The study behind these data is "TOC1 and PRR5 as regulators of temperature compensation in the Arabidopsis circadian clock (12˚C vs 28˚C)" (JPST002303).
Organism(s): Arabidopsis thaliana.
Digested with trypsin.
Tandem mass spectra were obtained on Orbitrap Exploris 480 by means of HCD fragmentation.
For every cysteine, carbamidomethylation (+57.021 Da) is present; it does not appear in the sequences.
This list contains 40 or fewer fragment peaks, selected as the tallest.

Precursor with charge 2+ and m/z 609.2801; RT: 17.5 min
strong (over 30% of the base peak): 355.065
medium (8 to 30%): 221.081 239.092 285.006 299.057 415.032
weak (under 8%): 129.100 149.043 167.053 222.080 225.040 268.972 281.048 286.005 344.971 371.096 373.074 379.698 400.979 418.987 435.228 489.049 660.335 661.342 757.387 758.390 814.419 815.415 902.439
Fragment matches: y3 +PYR at 435.228 | y5 +PQ at 660.335 | y6 +P at 757.387 | y7 +G at 814.419
Possible sequences:
* SDNSGPPQPYR 90%
Elemental formula: C51H76N16O19; Calculated mass: 1216.5473 Da; Precursor mass error: -1.3 ppm; Bond coverage: 4 of 10; Source protein: NF-X1-type zinc finger protein NFXL1 (NFXL1, Q9SY59); Protein positions: 128-138; Precursor neutral mass: 1216.546 Da; Stretches of unproven order: S1-S4, P7-Q8, P9-R11